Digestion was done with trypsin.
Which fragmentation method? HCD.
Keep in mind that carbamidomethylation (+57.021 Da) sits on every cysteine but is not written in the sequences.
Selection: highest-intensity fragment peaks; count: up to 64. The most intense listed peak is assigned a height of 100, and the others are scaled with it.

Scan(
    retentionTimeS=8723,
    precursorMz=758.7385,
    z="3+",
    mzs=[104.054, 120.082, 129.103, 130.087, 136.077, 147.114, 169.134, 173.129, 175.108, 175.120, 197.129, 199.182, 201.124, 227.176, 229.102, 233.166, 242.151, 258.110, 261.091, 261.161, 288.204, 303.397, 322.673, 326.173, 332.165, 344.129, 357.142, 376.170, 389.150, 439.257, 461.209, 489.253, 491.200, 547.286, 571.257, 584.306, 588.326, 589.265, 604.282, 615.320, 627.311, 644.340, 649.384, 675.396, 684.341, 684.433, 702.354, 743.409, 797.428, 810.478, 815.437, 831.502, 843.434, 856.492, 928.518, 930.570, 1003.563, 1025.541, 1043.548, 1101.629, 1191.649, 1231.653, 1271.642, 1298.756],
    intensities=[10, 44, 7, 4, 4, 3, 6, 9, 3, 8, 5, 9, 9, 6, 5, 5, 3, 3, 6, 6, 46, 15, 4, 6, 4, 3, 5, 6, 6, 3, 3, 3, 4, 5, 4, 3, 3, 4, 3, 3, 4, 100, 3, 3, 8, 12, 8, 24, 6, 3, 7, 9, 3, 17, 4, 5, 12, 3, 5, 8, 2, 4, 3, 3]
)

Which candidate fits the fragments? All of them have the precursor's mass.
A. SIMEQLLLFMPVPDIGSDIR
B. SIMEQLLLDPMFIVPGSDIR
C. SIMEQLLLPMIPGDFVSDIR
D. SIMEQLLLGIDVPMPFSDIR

Answer: B
Counting the matched b and y ions gives 10 for A, 18 for B, 9 for C and 9 for D.

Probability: 0.99
Fragment ions: 104.054 [Imm-M] | 120.082 [Imm-F] | 169.134 [int VP-CO] | 173.129 [a2] | 175.120 [y1] | 197.129 [int VP] | 199.182 [int LL-CO] | 201.124 [b2] | 227.176 [int LL] | 229.102 [int PM] | 233.166 [int FI-CO] | 242.151 [int QL] | 258.110 [int EQ] | 261.091 [int ME] | 261.161 [int FI] | 288.204 [y2] | 322.673 [y6++] | 326.173 [int LDP] | 332.165 [b3] | 344.129 [int DPM] | 357.142 [int PGSD] | 376.170 [int PMF] | 389.150 [int MEQ] | 439.257 [int LLDP] | 461.209 [b4] | 489.253 [int PMFI] | 491.200 [int DPMF] | 547.286 [y5] | 571.257 [b5-H2O] | 588.326 [int PMFIV] | 589.265 [b5] | 627.311 [y6-NH3] | 644.340 [y6] | 684.341 [b6-H2O] | 702.354 [b6] | 743.409 [y7] | 797.428 [b7-H2O] | 815.437 [b7] | 856.492 [y8] | 928.518 [b8] | 1003.563 [y9] | 1025.541 [b9-H2O] | 1043.548 [b9] | 1231.653 [y11] | 1271.642 [b11]